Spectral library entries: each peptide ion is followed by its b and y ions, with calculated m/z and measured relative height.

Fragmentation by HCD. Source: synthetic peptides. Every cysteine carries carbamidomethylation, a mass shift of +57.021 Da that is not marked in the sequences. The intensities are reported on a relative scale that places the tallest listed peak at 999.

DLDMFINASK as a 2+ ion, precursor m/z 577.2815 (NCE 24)
147.113 / 30 [y1+]
229.118 / 400 [b2+]
234.145 / 50 [y2+]
305.182 / 50 [y3+]
344.145 / 500 [b3+]
419.225 / 160 [y4+]
463.226 / 10 [y8++]
475.186 / 70 [b4+]
519.768 / 10 [y9++]
532.309 / 270 [y5+]
622.254 / 60 [b5+]
679.377 / 529 [y6+]
735.338 / 20 [b6+]
810.418 / 350 [y7+]
920.418 / 10 [b8+]
925.445 / 999 [y8+]

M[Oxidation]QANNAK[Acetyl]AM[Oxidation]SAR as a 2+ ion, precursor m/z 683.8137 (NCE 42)
175.119 / 639 [y1+]
246.156 / 310 [y2+]
276.101 / 999 [b2+]
333.188 / 509 [y3+]
347.138 / 549 [b3+]
461.181 / 70 [b4+]
480.223 / 240 [y4+]
551.261 / 609 [y5+]
561.239 / 90 [b10++]
721.366 / 290 [y6+]
792.403 / 220 [y7+]
906.446 / 150 [y8+]
1020.489 / 140 [y9+]
1091.526 / 100 [y10+]

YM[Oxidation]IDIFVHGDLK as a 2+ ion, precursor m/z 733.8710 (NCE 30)
147.113 / 250 [y1+]
260.197 / 460 [y2+]
311.106 / 999 [b2+]
424.190 / 140 [b3+]
432.245 / 270 [y4+]
539.217 / 290 [b4+]
569.304 / 549 [y5+]
578.822 / 110 [y10++]
652.339 / 150 [y11++]
668.373 / 240 [y6+]
815.441 / 529 [y7+]
898.438 / 100 [b7+]
928.525 / 240 [y8+]
1043.552 / 649 [y9+]
1156.636 / 979 [y10+]
1207.545 / 110 [b10+]

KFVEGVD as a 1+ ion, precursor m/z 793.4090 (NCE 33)
276.171 / 270 [b2+]
290.135 / 80 [y3+]
375.239 / 989 [b3+]
419.177 / 230 [y4+]
504.282 / 819 [b4+]
518.246 / 170 [y5+]
561.303 / 440 [b5+]
660.372 / 999 [b6+]
665.314 / 90 [y6+]

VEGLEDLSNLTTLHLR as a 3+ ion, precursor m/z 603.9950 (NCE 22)
175.119 / 20 [y1+]
229.118 / 400 [b2+]
286.140 / 70 [b3+]
288.203 / 30 [y2+]
370.724 / 20 [y6++]
399.224 / 40 [b4+]
425.262 / 30 [y3+]
484.288 / 30 [y8++]
527.804 / 70 [y9++]
538.346 / 20 [y4+]
584.346 / 60 [y10++]
639.394 / 40 [y5+]
641.859 / 120 [y11++]
706.381 / 290 [y12++]
740.441 / 70 [y6+]
756.377 / 30 [b7+]
762.923 / 140 [y13++]
791.433 / 999 [y14++]
818.433 / 20 [b15++]
853.525 / 20 [y7+]
855.955 / 190 [y15++]
957.452 / 20 [b9+]
967.568 / 20 [y8+]
1054.600 / 20 [y9+]

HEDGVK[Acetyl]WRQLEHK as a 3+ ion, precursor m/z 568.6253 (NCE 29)
147.113 / 240 [y1+]
267.109 / 340 [b2+]
284.172 / 250 [y2+]
382.136 / 80 [b3+]
413.214 / 10 [y3+]
525.759 / 20 [b8++]
538.226 / 50 [b5+]
583.825 / 20 [y8++]
589.789 / 60 [b9++]
646.331 / 190 [b10++]
661.870 / 230 [y10++]
708.331 / 40 [b6+]
710.852 / 999 [b11++]
719.383 / 659 [y11++]
779.381 / 390 [b12++]
783.905 / 699 [y12++]
996.537 / 20 [y7+]
1291.654 / 20 [b10+]
1420.697 / 60 [b11+]

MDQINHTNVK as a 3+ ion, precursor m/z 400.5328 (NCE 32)
147.113 / 999 [y1+]
246.181 / 333 [y2+]
247.075 / 240 [b2+]
299.669 / 166 [y5++]
356.690 / 222 [y6++]
360.224 / 370 [y3+]
375.133 / 130 [b3+]
413.233 / 204 [y7++]
461.272 / 870 [y4+]
477.262 / 55 [y8++]
534.775 / 407 [y9++]
598.331 / 574 [y5+]
712.374 / 943 [y6+]
825.458 / 500 [y7+]

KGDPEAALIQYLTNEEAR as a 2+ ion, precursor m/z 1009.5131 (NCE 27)
175.119 / 130 [y1+]
246.156 / 170 [y2+]
301.151 / 999 [b3+]
375.199 / 70 [y3+]
504.241 / 60 [y4+]
527.246 / 150 [b5+]
598.283 / 210 [b6+]
618.284 / 100 [y5+]
669.320 / 250 [b7+]
719.332 / 230 [y6+]
782.404 / 350 [b8+]
832.416 / 260 [y7+]
859.441 / 460 [y15++]
895.488 / 330 [b9+]
945.466 / 60 [y17++]
995.479 / 340 [y8+]
1023.547 / 130 [b10+]
1123.538 / 609 [y9+]
1186.610 / 60 [b11+]
1236.622 / 390 [y10+]
1299.694 / 30 [b12+]
1349.706 / 210 [y11+]
1420.743 / 130 [y12+]
1491.780 / 30 [y13+]

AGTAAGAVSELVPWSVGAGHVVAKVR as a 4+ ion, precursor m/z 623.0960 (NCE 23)
372.188 / 20 [b5+]
488.281 / 619 [y14+++]
497.301 / 40 [y10++]
500.246 / 20 [b7+]
521.304 / 30 [y15+++]
546.835 / 20 [y11++]
590.352 / 70 [y12++]
599.315 / 20 [b8+]
683.391 / 50 [y13++]
731.917 / 999 [y14++]
781.452 / 70 [y15++]
815.389 / 60 [b10+]
837.994 / 40 [y16++]
902.515 / 20 [y17++]
928.473 / 150 [b11+]
946.031 / 40 [y18++]
1027.542 / 70 [b12+]

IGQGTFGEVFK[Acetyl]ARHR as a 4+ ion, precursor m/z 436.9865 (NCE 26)
175.119 / 80 [y1+]
270.162 / 10 [y4++]
286.168 / 10 [y6+++]
299.171 / 30 [b3+]
312.178 / 10 [y2+]
319.191 / 40 [y7+++]
355.214 / 80 [y5++]
356.193 / 40 [b4+]
428.749 / 659 [y6++]
430.235 / 10 [y10+++]
457.241 / 80 [b5+]
478.283 / 689 [y7++]
542.804 / 340 [y8++]
571.315 / 999 [y9++]
604.309 / 10 [b6+]
644.849 / 200 [y10++]
695.373 / 10 [y11++]
723.884 / 70 [y12++]
790.373 / 20 [b8+]

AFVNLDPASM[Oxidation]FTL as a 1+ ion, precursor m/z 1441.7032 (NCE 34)
219.113 / 859 [b2+]
233.150 / 100 [y2+]
318.181 / 370 [b3+]
380.218 / 160 [y3+]
432.224 / 330 [b4+]
527.253 / 90 [y4+]
545.308 / 310 [b5+]
614.285 / 90 [y5+]
660.335 / 200 [b6+]
757.388 / 30 [b7+]
782.375 / 999 [y7+]
828.425 / 110 [b8+]
897.402 / 70 [y8+]
915.457 / 70 [b9+]

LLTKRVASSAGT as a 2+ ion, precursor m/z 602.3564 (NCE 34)
120.066 / 360 [y1+]
177.087 / 340 [y2+]
227.175 / 539 [b2+]
248.124 / 40 [y3+]
328.223 / 70 [b3+]
335.156 / 40 [y4+]
391.766 / 30 [b7++]
422.188 / 30 [y5+]
435.282 / 80 [b8++]
438.749 / 40 [y9++]
478.798 / 130 [b9++]
489.272 / 240 [y10++]
514.317 / 220 [b10++]
542.827 / 200 [b11++]
545.814 / 220 [y11++]
612.419 / 120 [b5+]
711.488 / 90 [b6+]
748.395 / 210 [y8+]
782.525 / 240 [b7+]
869.557 / 110 [b8+]
876.490 / 240 [y9+]
956.589 / 180 [b9+]
977.537 / 999 [y10+]
1027.626 / 330 [b10+]
1084.647 / 260 [b11+]
1090.621 / 110 [y11+]